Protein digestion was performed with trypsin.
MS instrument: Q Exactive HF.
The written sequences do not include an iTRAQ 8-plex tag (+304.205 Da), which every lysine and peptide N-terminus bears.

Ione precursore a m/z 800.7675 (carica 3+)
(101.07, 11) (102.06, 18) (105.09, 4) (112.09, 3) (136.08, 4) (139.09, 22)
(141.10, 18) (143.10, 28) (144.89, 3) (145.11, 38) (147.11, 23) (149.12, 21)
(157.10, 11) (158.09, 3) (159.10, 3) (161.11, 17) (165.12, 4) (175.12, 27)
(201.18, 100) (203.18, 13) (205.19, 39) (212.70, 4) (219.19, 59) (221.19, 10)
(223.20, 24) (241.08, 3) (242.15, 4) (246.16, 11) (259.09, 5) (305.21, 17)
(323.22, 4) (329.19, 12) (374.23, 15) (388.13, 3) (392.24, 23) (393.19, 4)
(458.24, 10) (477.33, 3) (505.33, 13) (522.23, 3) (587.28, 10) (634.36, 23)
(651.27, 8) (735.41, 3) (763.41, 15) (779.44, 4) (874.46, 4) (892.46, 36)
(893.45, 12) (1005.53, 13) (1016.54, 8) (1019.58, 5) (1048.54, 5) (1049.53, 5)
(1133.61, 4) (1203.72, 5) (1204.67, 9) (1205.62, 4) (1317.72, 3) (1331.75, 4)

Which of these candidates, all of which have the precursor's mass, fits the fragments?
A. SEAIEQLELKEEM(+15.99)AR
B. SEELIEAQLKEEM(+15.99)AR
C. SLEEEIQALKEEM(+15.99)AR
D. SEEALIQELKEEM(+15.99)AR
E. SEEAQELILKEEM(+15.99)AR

SLEEEIQALKEEM(+15.99)AR, candidate C.

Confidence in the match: 99%
Ion assignments: 892.46 [b5] | 175.12 [y1] | 392.24 [b1] | 634.36 [b3] | 102.06 [imm E] | 305.21 [tag ion] | 763.41 [b4] | 505.33 [b2] | 1005.53 [b6] | 329.19 [y3-CH4SO] | 246.16 [y2] | 101.07 [imm Q] | 587.28 [y5-CH4SO] | 458.24 [y4-CH4SO] | 651.27 [y5] | 1019.58 [y6-CH4SO] | 393.19 [y3] | 1331.75 [y9-CH4SO] | 874.46 [b5-H2O] | 1133.61 [b7] | 779.44 [parent-CH4SO+++] | 1317.72 [b9] | 388.13 [internal-EEE] | 522.23 [y4] | 112.09 [imm R-NH3] | 735.41 [a4] | 477.33 [a2] | 158.09 [y1-NH3]